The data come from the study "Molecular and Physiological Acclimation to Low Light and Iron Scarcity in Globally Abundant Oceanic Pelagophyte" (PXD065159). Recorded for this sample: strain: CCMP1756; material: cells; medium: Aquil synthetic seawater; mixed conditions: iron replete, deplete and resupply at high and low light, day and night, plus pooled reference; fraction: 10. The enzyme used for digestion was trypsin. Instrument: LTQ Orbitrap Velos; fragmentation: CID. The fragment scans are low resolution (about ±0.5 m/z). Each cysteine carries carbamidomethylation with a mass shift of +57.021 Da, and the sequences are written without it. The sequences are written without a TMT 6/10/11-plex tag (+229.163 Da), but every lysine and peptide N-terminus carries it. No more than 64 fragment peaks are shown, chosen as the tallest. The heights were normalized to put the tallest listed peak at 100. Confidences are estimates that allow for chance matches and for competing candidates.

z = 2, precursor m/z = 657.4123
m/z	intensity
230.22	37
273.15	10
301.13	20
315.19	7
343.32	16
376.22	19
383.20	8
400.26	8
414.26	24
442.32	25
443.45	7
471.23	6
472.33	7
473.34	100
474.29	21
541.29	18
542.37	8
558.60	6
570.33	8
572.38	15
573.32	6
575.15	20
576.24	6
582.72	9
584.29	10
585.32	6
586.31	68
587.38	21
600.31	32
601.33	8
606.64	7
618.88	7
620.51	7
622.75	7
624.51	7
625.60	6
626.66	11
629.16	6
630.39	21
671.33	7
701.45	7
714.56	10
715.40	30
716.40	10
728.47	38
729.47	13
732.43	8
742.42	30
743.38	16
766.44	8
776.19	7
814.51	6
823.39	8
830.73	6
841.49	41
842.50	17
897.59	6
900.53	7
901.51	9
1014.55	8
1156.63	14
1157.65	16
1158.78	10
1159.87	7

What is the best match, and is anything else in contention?
ALGDGVVPK
Est. probability: 0.99

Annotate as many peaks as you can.
376.22 y1 | 473.34 y2 | 572.38 y3 | 671.33 y4 | 728.47 y5 | 900.53 y7 | 301.13 b1 | 414.26 b2 | 471.23 b3 | 586.31 b4 | 742.42 b6 | 841.49 b7 | 823.39 b7-H2O | 273.15 a1 | 474.29 y2 isotope | 573.32 y3 isotope | 587.38 b4 isotope | 729.47 y5 isotope | 743.38 b6 isotope | 842.50 b7 isotope